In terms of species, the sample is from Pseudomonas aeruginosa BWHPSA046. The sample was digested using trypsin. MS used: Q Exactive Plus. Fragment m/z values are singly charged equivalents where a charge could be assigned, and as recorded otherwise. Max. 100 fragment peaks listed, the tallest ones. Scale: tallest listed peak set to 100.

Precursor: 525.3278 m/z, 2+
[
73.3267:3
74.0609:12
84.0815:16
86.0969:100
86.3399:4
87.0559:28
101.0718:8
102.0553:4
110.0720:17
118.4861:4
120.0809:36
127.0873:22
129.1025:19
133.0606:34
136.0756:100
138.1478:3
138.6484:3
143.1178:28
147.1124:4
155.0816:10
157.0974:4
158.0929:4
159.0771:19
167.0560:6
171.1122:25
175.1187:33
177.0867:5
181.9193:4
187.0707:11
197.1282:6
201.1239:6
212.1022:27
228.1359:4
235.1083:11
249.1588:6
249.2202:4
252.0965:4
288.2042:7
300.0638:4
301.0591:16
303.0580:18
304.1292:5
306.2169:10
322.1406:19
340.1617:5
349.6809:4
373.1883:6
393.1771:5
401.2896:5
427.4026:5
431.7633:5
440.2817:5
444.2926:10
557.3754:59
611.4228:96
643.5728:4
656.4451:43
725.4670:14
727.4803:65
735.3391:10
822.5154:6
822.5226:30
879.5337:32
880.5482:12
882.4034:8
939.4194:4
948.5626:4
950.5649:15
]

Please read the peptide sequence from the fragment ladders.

Precursor neutral mass is 1048.641 Da (m/z 525.3278, charge state 2+).

Starting from water plus a proton (19.018), the y series reads from the C-terminus:
y1 175.1187: +156.1009 = R
y2 288.2042: +113.0855 = L/I
y3 401.2896: +113.0854 = L/I
y5 611.4228: +210.1332 = possibly L/I + P (order not shown)
y6 725.4670: +114.0442 = N
y7 822.5226: +97.0556 = P
y8 879.5337: +57.0111 = G
y9 950.5649: +71.0312 = A
Gap between the last y ion and the whole peptide (MH+): 99.08 = V

b ladder from the N-terminus, baseline proton = 1.007:
b2 171.1122: +170.1049 = possibly A + V, or G + L/I (order not shown)
b3 228.1359: +57.0237 = G

These steps get as far as VAGPN(210.1332 Da)LLR, leaving the gaps open. Read L as L or I.

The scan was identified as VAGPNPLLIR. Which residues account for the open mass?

210.1332 = PL (calculated 210.137)
Total: 1048.639 Da calculated, 1048.641 Da from the precursor.

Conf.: 99%
Peak annotations:
ion	m/z
immonium L/I	86.0969
immonium N	87.0559
a2	143.1178
y1-NH3	158.0929
b2	171.1122
y1	175.1187
b3	228.1359
y2	288.2042
y5++	306.2169
internal-AGPN	340.1617
y3	401.2896
y8-NH3++	431.7633
y8++	440.2817
y5	611.4228
y6	725.4670
y7	822.5226
y8	879.5337
y9	950.5649